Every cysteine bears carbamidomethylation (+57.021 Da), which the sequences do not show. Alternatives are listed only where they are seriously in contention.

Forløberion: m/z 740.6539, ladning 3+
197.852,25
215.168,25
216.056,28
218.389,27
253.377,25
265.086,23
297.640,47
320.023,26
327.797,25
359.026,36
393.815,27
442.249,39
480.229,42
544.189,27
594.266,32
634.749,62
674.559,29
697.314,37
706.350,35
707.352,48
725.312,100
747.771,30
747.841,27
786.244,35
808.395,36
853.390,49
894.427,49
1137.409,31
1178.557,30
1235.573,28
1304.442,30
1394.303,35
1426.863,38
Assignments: 853.390 y7+; 480.229 b4+; 594.266 b5+; 297.640 b5++; 725.312 b6+; 634.749 b11++; 697.314 a6+; 544.189 internal-PSDED
Ranking:
#1 ERGHNMPSDEDVSTCMINK, probability 0.90
Mods: only the fixed ones
Elemental formula: C87H142N28O34S3
Monoisotopic mass: 2218.9405 Da
Precursor error: -0.3 ppm
Backbone bonds with an ion: 5 of 18
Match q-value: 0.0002
Precursor neutral mass: 2218.940 Da
Order taken from the database: E1-H4, P7-D11, S13-K19

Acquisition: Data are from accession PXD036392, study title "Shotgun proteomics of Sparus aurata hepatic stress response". The biological material was derived from Sparus aurata. The protease used was trypsin. The peptides were measured on Q Exactive.